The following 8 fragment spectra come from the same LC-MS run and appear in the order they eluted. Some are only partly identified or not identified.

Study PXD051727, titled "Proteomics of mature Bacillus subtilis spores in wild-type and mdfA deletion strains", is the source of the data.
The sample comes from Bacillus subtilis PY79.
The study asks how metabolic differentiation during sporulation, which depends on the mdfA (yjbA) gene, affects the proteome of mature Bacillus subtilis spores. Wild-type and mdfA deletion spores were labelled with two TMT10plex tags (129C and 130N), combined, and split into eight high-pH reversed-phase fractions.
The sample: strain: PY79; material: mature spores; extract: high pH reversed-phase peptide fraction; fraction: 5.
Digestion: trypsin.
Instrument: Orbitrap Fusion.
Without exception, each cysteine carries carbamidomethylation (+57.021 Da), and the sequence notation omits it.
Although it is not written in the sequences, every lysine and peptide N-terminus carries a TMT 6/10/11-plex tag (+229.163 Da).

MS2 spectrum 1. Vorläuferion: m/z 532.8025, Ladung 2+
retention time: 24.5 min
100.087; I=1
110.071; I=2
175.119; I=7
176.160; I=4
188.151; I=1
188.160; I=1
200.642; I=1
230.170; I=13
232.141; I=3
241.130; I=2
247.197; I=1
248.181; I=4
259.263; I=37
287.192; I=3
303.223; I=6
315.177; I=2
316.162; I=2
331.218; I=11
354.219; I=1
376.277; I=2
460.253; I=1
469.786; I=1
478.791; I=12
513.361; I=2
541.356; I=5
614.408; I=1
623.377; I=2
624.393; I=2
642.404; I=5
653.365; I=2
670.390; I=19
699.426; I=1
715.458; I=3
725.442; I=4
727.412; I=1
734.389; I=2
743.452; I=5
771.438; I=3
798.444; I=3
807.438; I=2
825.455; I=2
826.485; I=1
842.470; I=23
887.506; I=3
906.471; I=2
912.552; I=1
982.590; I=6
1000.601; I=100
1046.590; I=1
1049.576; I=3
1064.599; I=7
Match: TPLTTM[Oxidation]R, 0.75
Observed mass: 1063.590 Da
Peak labels: y1 = 175.12, intact tag = 230.17, a1 = 303.22, b1 = 331.22, y4-CH4SO = 460.25, a3 = 513.36, b3 = 541.36, a4 = 614.41, b4-H2O = 624.39, b4 = 642.40, y6-CH4SO = 670.39, a5 = 715.46, b5-H2O = 725.44, y6 = 734.39, b5 = 743.45, b6-CH4SO = 826.49, precursor = 1064.60

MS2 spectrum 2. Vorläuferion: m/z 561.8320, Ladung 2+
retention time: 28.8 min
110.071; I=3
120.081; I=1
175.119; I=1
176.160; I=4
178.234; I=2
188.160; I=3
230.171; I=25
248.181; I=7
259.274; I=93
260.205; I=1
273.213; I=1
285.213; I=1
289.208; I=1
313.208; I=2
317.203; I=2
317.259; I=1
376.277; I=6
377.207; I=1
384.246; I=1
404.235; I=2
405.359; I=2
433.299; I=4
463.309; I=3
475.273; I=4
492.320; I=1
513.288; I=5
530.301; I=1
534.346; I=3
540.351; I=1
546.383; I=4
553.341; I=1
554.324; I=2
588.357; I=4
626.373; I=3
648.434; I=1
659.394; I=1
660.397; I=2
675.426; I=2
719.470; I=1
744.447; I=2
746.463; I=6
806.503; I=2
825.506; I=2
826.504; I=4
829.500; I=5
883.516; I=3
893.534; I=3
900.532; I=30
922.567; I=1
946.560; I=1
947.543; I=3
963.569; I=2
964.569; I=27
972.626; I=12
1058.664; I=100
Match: unassigned
Observed mass: 1121.649 Da

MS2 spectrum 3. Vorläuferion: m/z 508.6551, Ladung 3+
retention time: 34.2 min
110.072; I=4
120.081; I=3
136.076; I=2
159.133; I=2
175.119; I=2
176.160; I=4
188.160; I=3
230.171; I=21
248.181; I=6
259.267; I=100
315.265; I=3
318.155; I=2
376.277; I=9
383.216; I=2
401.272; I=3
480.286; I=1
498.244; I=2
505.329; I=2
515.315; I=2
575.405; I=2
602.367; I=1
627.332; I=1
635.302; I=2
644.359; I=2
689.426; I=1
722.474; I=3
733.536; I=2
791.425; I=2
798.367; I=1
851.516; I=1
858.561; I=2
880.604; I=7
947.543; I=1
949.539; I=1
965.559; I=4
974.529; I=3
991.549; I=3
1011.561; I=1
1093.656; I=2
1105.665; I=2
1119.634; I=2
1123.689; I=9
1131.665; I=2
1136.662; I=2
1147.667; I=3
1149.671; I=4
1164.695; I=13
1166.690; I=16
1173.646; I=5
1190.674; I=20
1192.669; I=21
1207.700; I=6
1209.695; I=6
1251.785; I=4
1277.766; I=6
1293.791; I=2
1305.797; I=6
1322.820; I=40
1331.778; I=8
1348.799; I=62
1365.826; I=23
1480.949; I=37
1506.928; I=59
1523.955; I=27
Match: EVGEFKK, 0.40
Observed mass: 1522.943 Da
Peak labels: immonium F = 120.08, intact tag = 230.17, y1 = 376.28, y4(2+) = 505.33, y2 = 733.54, b5 = 791.43, y3 = 880.60, precursor = 1523.96

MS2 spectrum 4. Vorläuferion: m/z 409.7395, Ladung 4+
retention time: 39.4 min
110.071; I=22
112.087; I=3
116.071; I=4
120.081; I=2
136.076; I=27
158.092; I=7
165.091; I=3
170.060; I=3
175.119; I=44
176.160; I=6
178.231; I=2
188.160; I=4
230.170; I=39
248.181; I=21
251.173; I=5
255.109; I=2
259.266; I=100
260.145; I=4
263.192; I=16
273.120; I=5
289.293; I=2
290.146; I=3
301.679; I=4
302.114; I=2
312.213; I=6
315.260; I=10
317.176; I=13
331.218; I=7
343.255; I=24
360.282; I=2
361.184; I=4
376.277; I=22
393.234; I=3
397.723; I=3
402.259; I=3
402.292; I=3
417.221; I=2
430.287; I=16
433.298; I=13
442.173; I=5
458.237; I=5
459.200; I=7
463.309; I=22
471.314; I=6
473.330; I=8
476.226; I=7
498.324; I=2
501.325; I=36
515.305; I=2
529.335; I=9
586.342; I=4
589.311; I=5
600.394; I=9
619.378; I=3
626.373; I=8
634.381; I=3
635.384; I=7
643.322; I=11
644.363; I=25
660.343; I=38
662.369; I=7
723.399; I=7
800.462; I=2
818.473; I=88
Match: unidentified
Observed mass: 1634.929 Da

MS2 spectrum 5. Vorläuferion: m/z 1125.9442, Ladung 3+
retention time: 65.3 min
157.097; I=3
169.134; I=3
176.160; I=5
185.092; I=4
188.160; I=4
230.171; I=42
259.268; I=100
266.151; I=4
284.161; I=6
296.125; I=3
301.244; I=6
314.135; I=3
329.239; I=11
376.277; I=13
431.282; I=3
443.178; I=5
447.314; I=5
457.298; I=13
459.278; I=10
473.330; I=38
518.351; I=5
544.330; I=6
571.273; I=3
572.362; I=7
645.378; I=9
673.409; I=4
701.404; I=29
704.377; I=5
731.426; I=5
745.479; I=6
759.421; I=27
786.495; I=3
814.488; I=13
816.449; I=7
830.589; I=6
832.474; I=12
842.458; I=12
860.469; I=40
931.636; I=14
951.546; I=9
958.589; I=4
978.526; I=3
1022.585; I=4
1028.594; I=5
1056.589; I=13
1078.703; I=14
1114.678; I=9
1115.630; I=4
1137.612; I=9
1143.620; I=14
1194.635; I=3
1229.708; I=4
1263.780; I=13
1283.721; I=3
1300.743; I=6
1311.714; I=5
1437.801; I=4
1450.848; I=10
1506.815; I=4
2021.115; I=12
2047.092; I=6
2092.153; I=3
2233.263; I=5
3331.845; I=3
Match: unknown
Observed mass: 3374.811 Da

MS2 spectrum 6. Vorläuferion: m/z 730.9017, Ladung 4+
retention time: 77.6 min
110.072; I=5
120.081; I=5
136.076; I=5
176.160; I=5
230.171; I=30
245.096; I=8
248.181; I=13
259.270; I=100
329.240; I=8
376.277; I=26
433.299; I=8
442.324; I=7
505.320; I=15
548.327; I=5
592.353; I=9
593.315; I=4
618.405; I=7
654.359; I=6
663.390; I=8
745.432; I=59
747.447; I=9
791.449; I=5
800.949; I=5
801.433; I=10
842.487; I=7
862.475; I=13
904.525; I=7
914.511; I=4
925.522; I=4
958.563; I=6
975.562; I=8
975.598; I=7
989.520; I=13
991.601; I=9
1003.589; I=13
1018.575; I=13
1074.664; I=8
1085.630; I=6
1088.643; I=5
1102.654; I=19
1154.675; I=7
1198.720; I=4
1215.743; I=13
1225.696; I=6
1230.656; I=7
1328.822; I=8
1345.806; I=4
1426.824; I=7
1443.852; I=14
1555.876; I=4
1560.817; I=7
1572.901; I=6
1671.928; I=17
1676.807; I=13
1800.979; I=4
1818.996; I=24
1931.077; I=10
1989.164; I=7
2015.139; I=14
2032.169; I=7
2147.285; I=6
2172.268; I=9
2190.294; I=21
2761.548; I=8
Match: unidentified
Observed mass: 2919.578 Da

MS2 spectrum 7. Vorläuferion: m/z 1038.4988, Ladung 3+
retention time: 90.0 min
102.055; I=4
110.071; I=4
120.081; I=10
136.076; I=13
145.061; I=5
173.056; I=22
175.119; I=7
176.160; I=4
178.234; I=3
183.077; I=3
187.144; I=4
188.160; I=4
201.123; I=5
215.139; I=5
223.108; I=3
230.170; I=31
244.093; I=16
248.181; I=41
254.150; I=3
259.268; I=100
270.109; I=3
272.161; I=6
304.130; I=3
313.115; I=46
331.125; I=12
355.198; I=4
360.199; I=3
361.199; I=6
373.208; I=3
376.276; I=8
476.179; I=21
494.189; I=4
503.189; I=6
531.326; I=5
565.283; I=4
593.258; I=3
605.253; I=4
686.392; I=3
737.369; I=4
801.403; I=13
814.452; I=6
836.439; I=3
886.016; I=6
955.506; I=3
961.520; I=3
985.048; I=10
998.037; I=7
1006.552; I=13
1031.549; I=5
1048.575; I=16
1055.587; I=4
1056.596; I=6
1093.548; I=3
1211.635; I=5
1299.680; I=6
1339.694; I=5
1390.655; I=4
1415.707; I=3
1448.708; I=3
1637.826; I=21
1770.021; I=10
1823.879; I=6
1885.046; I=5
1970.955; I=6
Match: unidentified
Observed mass: 3112.475 Da

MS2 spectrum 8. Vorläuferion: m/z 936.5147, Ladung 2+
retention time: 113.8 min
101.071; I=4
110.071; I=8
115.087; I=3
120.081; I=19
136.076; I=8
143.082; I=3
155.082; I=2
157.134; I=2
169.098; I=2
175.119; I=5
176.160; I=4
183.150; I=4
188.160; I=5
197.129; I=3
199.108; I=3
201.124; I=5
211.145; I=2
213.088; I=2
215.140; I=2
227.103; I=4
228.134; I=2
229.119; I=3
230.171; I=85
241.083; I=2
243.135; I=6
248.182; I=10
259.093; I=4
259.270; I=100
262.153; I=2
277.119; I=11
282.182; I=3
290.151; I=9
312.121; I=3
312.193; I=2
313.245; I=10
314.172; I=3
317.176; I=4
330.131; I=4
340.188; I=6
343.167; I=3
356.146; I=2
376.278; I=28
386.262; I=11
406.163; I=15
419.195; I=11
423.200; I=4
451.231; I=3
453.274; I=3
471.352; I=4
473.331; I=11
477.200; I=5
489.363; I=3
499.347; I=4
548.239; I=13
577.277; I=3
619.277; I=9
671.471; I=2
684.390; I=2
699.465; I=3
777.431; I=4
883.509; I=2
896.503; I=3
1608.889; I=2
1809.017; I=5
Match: unidentified
Observed mass: 1871.015 Da